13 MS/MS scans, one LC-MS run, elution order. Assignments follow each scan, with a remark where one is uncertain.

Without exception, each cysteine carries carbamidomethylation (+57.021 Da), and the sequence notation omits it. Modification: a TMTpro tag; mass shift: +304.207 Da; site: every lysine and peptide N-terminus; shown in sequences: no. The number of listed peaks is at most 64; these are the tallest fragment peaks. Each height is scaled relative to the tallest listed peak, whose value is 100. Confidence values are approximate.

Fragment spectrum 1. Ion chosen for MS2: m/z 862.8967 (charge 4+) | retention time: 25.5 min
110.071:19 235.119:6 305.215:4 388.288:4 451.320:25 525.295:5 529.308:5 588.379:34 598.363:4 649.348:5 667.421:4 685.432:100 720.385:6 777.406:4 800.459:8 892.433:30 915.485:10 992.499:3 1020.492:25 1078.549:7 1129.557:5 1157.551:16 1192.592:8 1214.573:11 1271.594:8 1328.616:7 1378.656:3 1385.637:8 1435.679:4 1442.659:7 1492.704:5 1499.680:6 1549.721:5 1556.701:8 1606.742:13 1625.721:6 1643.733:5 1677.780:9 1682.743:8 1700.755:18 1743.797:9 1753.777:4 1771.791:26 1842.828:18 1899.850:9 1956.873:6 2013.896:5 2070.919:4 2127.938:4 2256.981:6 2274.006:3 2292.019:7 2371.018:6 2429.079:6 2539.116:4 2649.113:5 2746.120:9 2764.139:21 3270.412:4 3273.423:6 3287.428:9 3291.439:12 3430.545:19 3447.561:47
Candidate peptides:
#1 TENAGDQHGGGGGGGSGAAGGGGGENYDDPHK (99%)
Calculated monoisotopic mass: 3447.5557 Da | Explained intensity: 84% | Cleavages seen: 29 of 31 | From protein: Heterogeneous nuclear ribonucleoprotein L (Hnrnpl, F1LQ48) | Protein positions: 63-94
Fragment assignments: {"110.07": "imm(H)", "235.12": "PH internal", "305.22": "cleaved tag", "451.32": "y1", "588.38": "y2", "649.35": "b3", "667.42": "y3-H2O", "685.43": "y3", "720.39": "b4", "777.41": "b5", "800.46": "y4", "892.43": "b6", "915.49": "y5", "992.50": "a7", "1020.49": "b7", "1078.55": "y6", "1129.56": "a8", "1157.55": "b8", "1192.59": "y7", "1214.57": "b9", "1271.59": "b10", "1328.62": "b11", "1378.66": "y9", "1385.64": "b12", "1435.68": "y10", "1442.66": "b13", "1492.70": "y11", "1499.68": "b14", "1549.72": "y12", "1556.70": "b15", "1606.74": "y13", "1625.72": "b16-H2O", "1643.73": "b16", "1677.78": "y14", "1682.74": "b17-H2O", "1700.76": "b17", "1743.80": "a18", "1753.78": "b18-H2O", "1771.79": "b18", "1842.83": "b19", "1899.85": "b20", "1956.87": "b21", "2013.90": "b22", "2070.92": "b23", "2127.94": "b24", "2256.98": "b25", "2274.01": "y24-H2O", "2292.02": "y24", "2371.02": "b26", "2429.08": "y25", "2539.12": "y26-H2O", "2649.11": "b28", "2746.12": "b29-H2O", "2764.14": "b29"}

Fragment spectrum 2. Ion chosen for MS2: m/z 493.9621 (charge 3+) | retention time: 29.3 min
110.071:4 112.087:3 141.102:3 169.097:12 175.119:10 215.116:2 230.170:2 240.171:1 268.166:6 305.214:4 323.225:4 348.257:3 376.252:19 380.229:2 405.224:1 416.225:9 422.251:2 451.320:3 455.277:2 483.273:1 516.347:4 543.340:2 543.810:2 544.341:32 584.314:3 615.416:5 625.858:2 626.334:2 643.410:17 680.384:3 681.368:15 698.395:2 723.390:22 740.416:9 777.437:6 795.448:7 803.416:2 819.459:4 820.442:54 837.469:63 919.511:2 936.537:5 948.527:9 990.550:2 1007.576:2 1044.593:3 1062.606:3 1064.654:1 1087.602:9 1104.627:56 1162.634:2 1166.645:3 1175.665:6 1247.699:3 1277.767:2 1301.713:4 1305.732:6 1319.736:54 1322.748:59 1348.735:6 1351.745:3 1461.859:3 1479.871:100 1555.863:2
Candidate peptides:
#1 APAVPPARPGSR (99%)
Calculated monoisotopic mass: 1478.8642 Da | Explained intensity: 67% | Cleavages seen: 7 of 11 | From protein: Dynamin-1 (Dnm1, P21575) | Protein positions: 785-796
Fragment assignments: {"112.09": "imm(R-NH3)", "141.10": "PA-CO internal", "169.10": "PA internal", "175.12": "y1", "268.17": "PAV internal", "305.21": "cleaved tag", "348.26": "a1", "376.25": "b1", "416.23": "y4", "422.25": "PPAR internal", "516.35": "a3", "543.81": "y11-H2O++", "544.34": "b3", "615.42": "a4", "626.33": "y6-NH3", "643.41": "b4", "723.39": "y7-NH3", "740.42": "y7", "819.46": "y8-H2O", "820.44": "y8-NH3", "837.47": "y8", "919.51": "y9-NH3", "936.54": "y9", "990.55": "y10-NH3", "1007.58": "y10", "1064.65": "b8", "1087.60": "y11-NH3", "1104.63": "y11", "1479.87": "parent"}

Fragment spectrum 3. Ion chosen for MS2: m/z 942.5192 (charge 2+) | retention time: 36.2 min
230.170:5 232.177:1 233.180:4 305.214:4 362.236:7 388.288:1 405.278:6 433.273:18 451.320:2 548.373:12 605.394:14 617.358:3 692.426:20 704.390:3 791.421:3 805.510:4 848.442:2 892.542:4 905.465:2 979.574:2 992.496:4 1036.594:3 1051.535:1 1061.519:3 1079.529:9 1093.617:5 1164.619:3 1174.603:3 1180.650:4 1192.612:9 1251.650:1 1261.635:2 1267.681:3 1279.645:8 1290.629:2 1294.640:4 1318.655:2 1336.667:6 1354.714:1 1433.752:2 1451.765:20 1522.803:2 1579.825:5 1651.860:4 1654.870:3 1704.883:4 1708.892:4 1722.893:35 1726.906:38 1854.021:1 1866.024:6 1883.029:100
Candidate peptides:
#1 GAPSSSGGSSISGPK (99%)
Calculated monoisotopic mass: 1883.0246 Da | Explained intensity: 47% | Cleavages seen: 14 of 14 | From protein: Serine/threonine-protein kinase DCLK2 (Dclk2, Q5MPA9) | Protein positions: 26-40
Fragment assignments: {"305.21": "cleaved tag", "362.24": "b1", "405.28": "a2", "433.27": "b2", "451.32": "y1", "548.37": "y2", "605.39": "y3", "617.36": "b4", "692.43": "y4", "704.39": "b5", "791.42": "b6", "805.51": "y5", "848.44": "b7", "892.54": "y6", "905.47": "b8", "979.57": "y7", "992.50": "b9", "1036.59": "y8", "1051.54": "a10", "1061.52": "b10-H2O", "1079.53": "b10", "1093.62": "y9", "1164.62": "a11", "1174.60": "b11-H2O", "1180.65": "y10", "1192.61": "b11", "1251.65": "a12", "1261.64": "b12-H2O", "1267.68": "y11", "1279.65": "b12", "1318.66": "b13-H2O", "1336.67": "b13", "1354.71": "y12", "1433.75": "y13-H2O", "1451.77": "y13", "1522.80": "y14"}

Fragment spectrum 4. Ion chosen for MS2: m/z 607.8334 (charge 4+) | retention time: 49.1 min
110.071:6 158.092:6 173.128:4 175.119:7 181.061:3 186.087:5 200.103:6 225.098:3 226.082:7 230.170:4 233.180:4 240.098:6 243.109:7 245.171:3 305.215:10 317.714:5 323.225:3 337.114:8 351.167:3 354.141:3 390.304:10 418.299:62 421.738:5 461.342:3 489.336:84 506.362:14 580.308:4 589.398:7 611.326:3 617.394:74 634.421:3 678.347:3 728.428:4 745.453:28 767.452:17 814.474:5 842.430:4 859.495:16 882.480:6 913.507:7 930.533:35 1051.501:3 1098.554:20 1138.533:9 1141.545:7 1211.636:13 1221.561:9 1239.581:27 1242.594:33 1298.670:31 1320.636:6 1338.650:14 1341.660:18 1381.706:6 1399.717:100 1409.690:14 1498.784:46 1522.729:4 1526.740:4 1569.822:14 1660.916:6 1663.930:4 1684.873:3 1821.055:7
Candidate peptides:
#1 LAQQNAVTSLSEDCKR (99%)
Calculated monoisotopic mass: 2427.3037 Da | Explained intensity: 70% | Cleavages seen: 13 of 15 | From protein: Protein-tyrosine kinase 2-beta (Ptk2b, P70600) | Protein positions: 959-974
Fragment assignments: {"158.09": "y1-NH3", "175.12": "y1", "186.09": "NA internal", "200.10": "AQ internal", "243.11": "QN internal", "305.22": "cleaved tag", "390.30": "a1", "418.30": "b1", "461.34": "a2", "489.34": "b2", "589.40": "a3", "617.39": "b3", "728.43": "b4-NH3", "745.45": "b4", "767.45": "y3", "842.43": "y12++", "859.50": "b5", "882.48": "y4", "913.51": "b6-NH3", "930.53": "b6", "1098.55": "y6", "1211.64": "y7", "1298.67": "y8", "1381.71": "y9-H2O", "1399.72": "y9", "1498.78": "y10", "1569.82": "y11"}

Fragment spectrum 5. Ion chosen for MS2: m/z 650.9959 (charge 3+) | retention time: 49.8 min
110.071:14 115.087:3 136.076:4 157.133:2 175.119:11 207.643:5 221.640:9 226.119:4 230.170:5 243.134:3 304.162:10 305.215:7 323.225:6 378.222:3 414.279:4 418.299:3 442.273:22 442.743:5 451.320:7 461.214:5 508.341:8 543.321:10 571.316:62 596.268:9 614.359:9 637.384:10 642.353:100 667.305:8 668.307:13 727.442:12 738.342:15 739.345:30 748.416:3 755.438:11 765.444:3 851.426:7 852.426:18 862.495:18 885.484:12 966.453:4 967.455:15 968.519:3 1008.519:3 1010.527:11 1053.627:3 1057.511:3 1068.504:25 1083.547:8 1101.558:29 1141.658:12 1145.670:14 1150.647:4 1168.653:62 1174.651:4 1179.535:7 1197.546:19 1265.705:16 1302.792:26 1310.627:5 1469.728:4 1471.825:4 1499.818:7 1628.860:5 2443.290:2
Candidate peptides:
#1 HEAIETDIAAYEER (99%)
Calculated monoisotopic mass: 1949.9655 Da | Explained intensity: 43% | Cleavages seen: 12 of 13 | From protein: Spectrin beta chain (Sptbn1, A6JQC5) | Protein positions: 464-477
Fragment assignments: {"110.07": "imm(H)", "136.08": "imm(Y)", "175.12": "y1", "221.64": "b1++", "243.13": "IE internal", "304.16": "y2", "305.22": "cleaved tag", "378.22": "b4++", "414.28": "a1", "442.27": "b1", "442.74": "b5++", "543.32": "a2", "571.32": "b2", "596.27": "y4", "614.36": "a3", "642.35": "b3", "667.31": "y5", "727.44": "a4", "738.34": "y6", "755.44": "b4", "851.43": "y7", "966.45": "y8"}

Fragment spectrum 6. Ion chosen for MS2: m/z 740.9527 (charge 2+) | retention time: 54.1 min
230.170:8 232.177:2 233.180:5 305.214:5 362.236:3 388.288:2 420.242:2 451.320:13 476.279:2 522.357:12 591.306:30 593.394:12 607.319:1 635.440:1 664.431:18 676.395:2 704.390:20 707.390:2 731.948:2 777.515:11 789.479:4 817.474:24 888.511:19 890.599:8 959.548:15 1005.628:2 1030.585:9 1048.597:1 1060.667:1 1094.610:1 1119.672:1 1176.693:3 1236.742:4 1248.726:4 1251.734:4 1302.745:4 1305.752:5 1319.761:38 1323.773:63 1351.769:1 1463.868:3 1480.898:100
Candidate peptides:
#1 GNDIIAAAK (99%)
Calculated monoisotopic mass: 1479.8906 Da | Explained intensity: 67% | Cleavages seen: 8 of 8 | From protein: Vinculin (Vcl, P85972) | Protein positions: 916-924
Fragment assignments: {"305.21": "cleaved tag", "362.24": "b1", "451.32": "y1", "476.28": "b2", "522.36": "y2", "591.31": "b3", "593.39": "y3", "664.43": "y4", "676.40": "a4", "704.39": "b4", "731.95": "parent-H2O++", "777.52": "y5", "789.48": "a5", "817.47": "b5", "888.51": "b6", "890.60": "y6", "959.55": "b7", "1005.63": "y7", "1030.59": "b8", "1119.67": "y8", "1480.90": "parent"}

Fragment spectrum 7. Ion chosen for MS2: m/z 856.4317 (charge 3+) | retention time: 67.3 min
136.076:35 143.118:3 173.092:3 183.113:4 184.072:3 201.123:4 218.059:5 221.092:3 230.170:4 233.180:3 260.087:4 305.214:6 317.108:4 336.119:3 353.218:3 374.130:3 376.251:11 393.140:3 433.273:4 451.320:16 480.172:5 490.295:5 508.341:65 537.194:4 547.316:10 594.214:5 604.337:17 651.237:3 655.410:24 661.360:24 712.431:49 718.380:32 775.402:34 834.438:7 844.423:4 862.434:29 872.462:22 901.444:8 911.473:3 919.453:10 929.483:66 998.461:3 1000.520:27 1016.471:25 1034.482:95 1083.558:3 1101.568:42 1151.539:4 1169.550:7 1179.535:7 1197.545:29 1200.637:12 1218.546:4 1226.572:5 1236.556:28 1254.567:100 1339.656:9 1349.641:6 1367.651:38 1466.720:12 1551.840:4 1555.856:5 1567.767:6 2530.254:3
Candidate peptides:
#1 AGGGGGGGSGDYGLVTAGCGFGK (99%)
Calculated monoisotopic mass: 2566.2731 Da | Explained intensity: 94% | Cleavages seen: 22 of 22 | From protein: Protein phosphatase (Pptc7, A6J1A7) | Protein positions: 26-48
Fragment assignments: {"136.08": "imm(Y)", "173.09": "TA internal", "183.11": "VT-H2O internal", "201.12": "VT internal", "218.06": "GC internal", "221.09": "YG internal", "260.09": "SGD internal", "305.21": "cleaved tag", "317.11": "GSGD internal", "336.12": "GDY internal", "376.25": "b1", "393.14": "GDYG internal", "433.27": "b2", "451.32": "y1", "490.30": "b3", "508.34": "y2", "547.32": "b4", "604.34": "b5", "655.41": "y3", "661.36": "b6", "712.43": "y4", "718.38": "b7", "775.40": "b8", "834.44": "a9", "844.42": "b9-H2O", "862.43": "b9", "872.46": "y5", "901.44": "b10-H2O", "919.45": "b10", "929.48": "y6", "1000.52": "y7", "1016.47": "b11-H2O", "1034.48": "b11", "1083.56": "y8-H2O", "1101.57": "y8", "1169.55": "a12", "1179.54": "b12-H2O", "1197.55": "b12", "1200.64": "y9", "1226.57": "a13", "1236.56": "b13-H2O", "1254.57": "b13", "1339.66": "a14", "1349.64": "b14-H2O", "1367.65": "b14", "1466.72": "b15", "1567.77": "b16"}

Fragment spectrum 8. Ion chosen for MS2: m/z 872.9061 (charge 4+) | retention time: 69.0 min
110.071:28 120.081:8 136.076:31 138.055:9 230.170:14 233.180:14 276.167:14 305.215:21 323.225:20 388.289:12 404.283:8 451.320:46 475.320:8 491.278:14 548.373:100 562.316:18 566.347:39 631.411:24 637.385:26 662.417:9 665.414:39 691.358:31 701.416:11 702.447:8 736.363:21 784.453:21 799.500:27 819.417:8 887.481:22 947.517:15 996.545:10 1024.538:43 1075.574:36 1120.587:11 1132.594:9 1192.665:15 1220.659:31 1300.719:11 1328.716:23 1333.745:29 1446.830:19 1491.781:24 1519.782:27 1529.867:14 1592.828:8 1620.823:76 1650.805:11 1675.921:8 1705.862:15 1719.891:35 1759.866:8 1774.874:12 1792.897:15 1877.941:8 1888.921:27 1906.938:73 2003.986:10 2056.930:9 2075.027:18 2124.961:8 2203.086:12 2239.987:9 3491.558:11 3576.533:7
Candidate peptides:
#1 QGMDLSANQDEETDQETFQLEIDRDTR (60%)
Fragment assignments: {"120.08": "imm(F)", "276.17": "y2", "305.22": "cleaved tag", "736.36": "b4", "1650.81": "y13", "2124.96": "y17", "2239.99": "y18"}

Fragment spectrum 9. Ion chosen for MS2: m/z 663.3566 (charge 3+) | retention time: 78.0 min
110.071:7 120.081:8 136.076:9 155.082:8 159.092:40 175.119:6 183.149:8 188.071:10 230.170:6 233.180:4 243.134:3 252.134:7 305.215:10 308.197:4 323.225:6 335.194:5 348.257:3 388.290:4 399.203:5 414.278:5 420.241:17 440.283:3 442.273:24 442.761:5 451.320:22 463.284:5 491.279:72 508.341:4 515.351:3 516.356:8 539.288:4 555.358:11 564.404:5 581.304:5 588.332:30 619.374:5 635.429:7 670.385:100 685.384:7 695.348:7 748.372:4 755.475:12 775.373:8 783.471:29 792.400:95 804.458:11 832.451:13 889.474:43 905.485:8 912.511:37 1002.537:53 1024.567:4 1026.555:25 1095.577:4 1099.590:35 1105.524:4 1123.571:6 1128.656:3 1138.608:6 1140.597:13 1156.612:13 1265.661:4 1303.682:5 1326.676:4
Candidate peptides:
#1 DAPPFGPPIPNGTTFR (99%)
Calculated monoisotopic mass: 1987.0488 Da | Explained intensity: 51% | Cleavages seen: 12 of 15 | From protein: Signal-induced proliferation-associated 1 like 3 (Sipa1l3, F1LYG2) | Protein positions: 766-781
Fragment assignments: {"120.08": "imm(F)", "155.08": "GP internal", "175.12": "y1", "252.13": "GPP internal", "305.22": "cleaved tag", "308.20": "PPI internal", "399.20": "PPFG internal", "420.24": "b1", "463.28": "a2", "491.28": "b2", "581.30": "y5", "588.33": "b3", "685.38": "b4", "695.35": "y6", "775.37": "y7-NH3", "792.40": "y7", "804.46": "a5", "832.45": "b5", "889.47": "b6", "905.49": "y8", "1002.54": "y9", "1099.59": "y10", "1138.61": "y11-H2O", "1156.61": "y11", "1303.68": "y12"}

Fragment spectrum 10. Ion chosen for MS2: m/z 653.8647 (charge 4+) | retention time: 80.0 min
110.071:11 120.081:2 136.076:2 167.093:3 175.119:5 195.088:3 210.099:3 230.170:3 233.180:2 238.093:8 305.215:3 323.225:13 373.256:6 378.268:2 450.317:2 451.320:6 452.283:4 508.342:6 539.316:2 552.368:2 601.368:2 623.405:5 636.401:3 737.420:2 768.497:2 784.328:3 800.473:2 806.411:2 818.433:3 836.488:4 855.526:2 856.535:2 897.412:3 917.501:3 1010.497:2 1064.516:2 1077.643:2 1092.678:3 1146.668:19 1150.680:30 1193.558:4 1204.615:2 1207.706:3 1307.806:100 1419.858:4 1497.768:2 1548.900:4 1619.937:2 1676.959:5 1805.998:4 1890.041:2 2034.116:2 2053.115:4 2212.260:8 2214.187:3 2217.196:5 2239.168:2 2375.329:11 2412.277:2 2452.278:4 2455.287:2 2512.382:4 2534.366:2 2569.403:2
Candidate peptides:
#1 EQANAVSEAVVSSVNTVATK (90%)
Calculated monoisotopic mass: 2611.4314 Da | Explained intensity: 7% | Cleavages seen: 6 of 19 | From protein: Gamma-synuclein (Sncg, Q63544) | Protein positions: 61-80
Fragment assignments: {"305.22": "cleaved tag", "451.32": "y1", "552.37": "y2", "623.41": "y3", "818.43": "b5", "917.50": "b6", "1204.62": "b9", "2034.12": "y18-NH3"}

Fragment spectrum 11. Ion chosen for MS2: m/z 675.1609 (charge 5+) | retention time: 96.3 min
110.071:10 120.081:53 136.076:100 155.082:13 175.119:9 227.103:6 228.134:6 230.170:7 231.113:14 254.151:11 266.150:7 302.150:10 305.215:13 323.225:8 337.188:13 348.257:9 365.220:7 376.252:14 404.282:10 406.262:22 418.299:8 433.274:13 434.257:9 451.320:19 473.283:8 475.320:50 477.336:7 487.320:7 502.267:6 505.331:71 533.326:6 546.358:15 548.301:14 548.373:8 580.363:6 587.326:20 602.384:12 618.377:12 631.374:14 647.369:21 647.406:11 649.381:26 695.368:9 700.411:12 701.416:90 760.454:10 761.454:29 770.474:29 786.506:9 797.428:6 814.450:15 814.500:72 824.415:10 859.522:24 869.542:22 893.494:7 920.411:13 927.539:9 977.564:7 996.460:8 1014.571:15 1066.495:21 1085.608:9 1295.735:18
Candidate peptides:
#1 TVPPAVPGVTFLSGGQSEEEASLNLNAINR (90%)
Calculated monoisotopic mass: 3370.7693 Da | Explained intensity: 32% | Cleavages seen: 13 of 29 | From protein: Fructose-bisphosphate aldolase C (Aldoc, P09117) | Protein positions: 260-289
Fragment assignments: {"120.08": "imm(F)", "175.12": "y1", "254.15": "VPG internal", "266.15": "PPA internal", "305.22": "cleaved tag", "365.22": "VPPA internal", "406.26": "b1", "473.28": "y4", "477.34": "a2", "487.32": "b2-H2O", "502.27": "PGVTF internal", "505.33": "b2", "587.33": "y5", "602.38": "b3", "700.41": "y6", "770.47": "b5", "797.43": "y7-NH3", "814.45": "y7", "869.54": "b6", "927.54": "y8", "1014.57": "y9", "1085.61": "y10"}

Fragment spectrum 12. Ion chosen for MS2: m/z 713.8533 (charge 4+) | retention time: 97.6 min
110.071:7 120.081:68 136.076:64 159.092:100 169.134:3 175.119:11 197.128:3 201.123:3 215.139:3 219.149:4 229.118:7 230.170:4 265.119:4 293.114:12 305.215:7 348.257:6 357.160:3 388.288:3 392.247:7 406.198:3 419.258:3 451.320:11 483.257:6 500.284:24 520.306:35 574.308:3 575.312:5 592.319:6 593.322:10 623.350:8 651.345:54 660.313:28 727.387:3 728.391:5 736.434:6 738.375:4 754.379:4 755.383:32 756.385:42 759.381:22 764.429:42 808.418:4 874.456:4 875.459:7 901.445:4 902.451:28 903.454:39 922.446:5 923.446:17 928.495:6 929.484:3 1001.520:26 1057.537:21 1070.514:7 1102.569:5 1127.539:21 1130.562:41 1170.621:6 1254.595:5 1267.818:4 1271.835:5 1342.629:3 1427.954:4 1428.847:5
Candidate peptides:
#1 SQMIYEIIDNSQGFYVCPVER (99%)
Calculated monoisotopic mass: 2851.3845 Da | Explained intensity: 42% | Cleavages seen: 10 of 20
Fragment assignments: {"120.08": "imm(F)", "136.08": "imm(Y)", "175.12": "y1", "305.22": "cleaved tag", "357.16": "VCP internal", "392.25": "b1", "406.20": "IYE internal", "483.26": "y4-NH3", "500.28": "y4", "520.31": "b2", "623.35": "a3", "651.35": "b3", "660.31": "y5", "736.43": "a4", "759.38": "y6", "764.43": "b4", "922.45": "y7", "1254.60": "y10"}

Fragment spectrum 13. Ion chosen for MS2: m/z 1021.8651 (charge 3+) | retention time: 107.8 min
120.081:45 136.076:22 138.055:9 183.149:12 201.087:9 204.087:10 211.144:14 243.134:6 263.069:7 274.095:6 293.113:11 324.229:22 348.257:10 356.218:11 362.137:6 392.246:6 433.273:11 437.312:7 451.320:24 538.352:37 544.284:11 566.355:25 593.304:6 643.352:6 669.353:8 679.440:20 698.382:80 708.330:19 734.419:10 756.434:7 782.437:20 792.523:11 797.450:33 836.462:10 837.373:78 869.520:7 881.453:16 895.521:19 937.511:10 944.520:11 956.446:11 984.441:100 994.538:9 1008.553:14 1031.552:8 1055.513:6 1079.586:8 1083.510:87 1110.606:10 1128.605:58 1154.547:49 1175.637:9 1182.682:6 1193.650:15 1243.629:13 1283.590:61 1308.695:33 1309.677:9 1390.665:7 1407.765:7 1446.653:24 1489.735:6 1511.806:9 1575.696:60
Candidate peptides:
#1 CGLVM[Oxidation]LSNLVEAFTEAATGSSAVFLR (90%)
Calculated monoisotopic mass: 3062.5741 Da | Explained intensity: 13% | Cleavages seen: 10 of 25
Fragment assignments: {"120.08": "imm(F)", "734.42": "b4", "836.46": "y8", "881.45": "b5", "937.51": "y9", "994.54": "b6", "1008.55": "y10", "1079.59": "y11", "1308.70": "b9", "1309.68": "y13", "1407.77": "b10"}
Probable co-eluting peptide: SNYLLNTTIAGVEEADVVLLVGTNPR, 3+, precursor 1021.56. Ions: y5 544.28, y6 643.35, b3 669.35, y7 756.43, b4 782.44, y8 869.52, b5 895.52, b7 1110.61, y11 1182.68, y14 1511.81

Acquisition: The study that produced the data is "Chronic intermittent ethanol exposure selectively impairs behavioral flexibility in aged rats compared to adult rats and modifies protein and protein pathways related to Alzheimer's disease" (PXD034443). Species of origin: Rattus norvegicus. The digestion used trypsin. Data were collected on Q Exactive HF.